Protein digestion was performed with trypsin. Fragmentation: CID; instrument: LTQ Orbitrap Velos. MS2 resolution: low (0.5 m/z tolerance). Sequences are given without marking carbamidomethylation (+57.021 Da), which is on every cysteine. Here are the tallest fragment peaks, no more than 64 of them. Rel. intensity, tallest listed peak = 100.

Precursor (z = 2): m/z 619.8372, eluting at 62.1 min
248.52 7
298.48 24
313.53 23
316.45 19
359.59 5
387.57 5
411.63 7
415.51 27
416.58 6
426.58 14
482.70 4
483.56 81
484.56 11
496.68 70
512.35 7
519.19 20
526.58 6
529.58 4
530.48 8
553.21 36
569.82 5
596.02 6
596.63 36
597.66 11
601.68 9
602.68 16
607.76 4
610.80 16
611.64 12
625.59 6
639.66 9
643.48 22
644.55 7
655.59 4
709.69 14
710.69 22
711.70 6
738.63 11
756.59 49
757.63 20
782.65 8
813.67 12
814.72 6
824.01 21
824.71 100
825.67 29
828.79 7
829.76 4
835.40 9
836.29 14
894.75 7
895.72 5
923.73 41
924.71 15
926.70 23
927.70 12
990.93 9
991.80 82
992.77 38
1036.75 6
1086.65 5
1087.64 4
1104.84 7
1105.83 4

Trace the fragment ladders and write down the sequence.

The uncharged mass of the precursor at m/z 619.8372 (2+) is 1237.660 Da.

The y series goes from the C-terminus, and its starting value is water plus a proton (19.018):
y2 313.53: +294.51 = a gap, perhaps F + F, or F + M(+15.99), or M + Y, or M(+15.99) + M(+15.99)
y3 426.58: +113.05 = L/I
y4 483.56: +56.98 = G
y5 596.63: +113.07 = L/I
y6 709.69: +113.06 = L/I
y7 824.71: +115.02 = D
y8 923.73: +99.02 = V
y9 1036.75: +113.02 = L/I
The last y ion falls 201.92 short of MH+, which corresponds to a gap, perhaps A + M, or D + S, or T + T

b ladder from the N-terminus, baseline proton = 1.007:
b ion 316.45: +315.44 = a gap, perhaps E + W
b ion 415.51: +99.06 = V
b ion 530.48: +114.97 = D
b ion 643.48: +113.00 = L/I
b ion 756.59: +113.11 = L/I
b ion 813.67: +57.08 = G
b ion 926.70: +113.03 = L/I
b ion 1086.65: +159.95 = C(+57.02)
From the last b ion up to MH+ less water: 134.01 = an unresolved gap

Reading, N- to C-terminus: [201.92]LVDLLGLC[134.01] (unresolved stretches are given as masses). L stands for leucine or isoleucine, which have the same mass.

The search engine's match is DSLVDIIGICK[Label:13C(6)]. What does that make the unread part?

DS accounts for the 201.92 gap (calc. 202.059).
K[Label:13C(6)] accounts for the 134.01 gap (calc. 134.115).
Its calculated mass is 1237.668 Da, and the precursor gives 1237.660.

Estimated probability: 0.90
Matched peaks: b3-18 (298.48) | y2 (313.53) | b3 (316.45) | a4 (387.57) | b4 (415.51) | b4 M+1 (416.58) | y3 (426.58) | y4 (483.56) | y4 M+1 (484.56) | b5-18 (512.35) | y9^2 (519.19) | b5 (530.48) | y5 (596.63) | y5 M+1 (597.66) | b6-18 (625.59) | b6 (643.48) | b6 M+1 (644.55) | y6 (709.69) | b7-18 (738.63) | b7 (756.59) | b7 M+1 (757.63) | b8 (813.67) | b8 M+1 (814.72) | y7 (824.71) | y7 M+1 (825.67) | y8 (923.73) | y8 M+1 (924.71) | b9 (926.70) | b9 M+1 (927.70) | y9 (1036.75) | b10 (1086.65) | b10 M+1 (1087.64)